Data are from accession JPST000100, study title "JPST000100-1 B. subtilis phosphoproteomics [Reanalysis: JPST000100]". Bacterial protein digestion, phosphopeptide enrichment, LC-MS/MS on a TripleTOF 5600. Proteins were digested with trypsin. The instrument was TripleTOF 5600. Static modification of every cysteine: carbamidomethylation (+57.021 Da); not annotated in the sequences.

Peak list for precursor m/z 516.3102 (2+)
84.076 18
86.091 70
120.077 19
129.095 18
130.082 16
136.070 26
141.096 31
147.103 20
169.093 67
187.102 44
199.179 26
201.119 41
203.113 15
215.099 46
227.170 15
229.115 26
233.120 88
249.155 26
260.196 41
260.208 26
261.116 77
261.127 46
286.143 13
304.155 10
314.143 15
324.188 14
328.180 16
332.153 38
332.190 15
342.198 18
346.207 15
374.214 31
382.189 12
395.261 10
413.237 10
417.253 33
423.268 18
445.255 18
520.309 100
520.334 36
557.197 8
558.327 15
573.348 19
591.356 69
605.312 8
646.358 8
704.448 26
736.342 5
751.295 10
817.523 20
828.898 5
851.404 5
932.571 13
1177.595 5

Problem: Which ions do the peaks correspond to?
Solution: 260.196 [y2 +IK], 423.268 [y3 +Y], 520.309 [y4 +P], 591.356 [y5 +A], 704.448 [y6 +L], 817.523 [y7 +L], 215.099 [b2 +VD], 328.180 [b3 +L], 413.237 [int(DLLA)]

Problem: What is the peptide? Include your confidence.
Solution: VDLLAPYIK
P(correct): 99%
Alternative assignments: nothing close

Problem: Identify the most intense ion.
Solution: At m/z 520.309: y4, corresponding to the last 4 residues (PYIK), charge 1+.

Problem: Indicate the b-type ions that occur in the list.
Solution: b2 and b3.

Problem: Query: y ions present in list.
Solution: y2, y3, y4, y5, y6 and y7.

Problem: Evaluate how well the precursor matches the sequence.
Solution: Against the calculated m/z of 516.3104, the error is -0.4 ppm.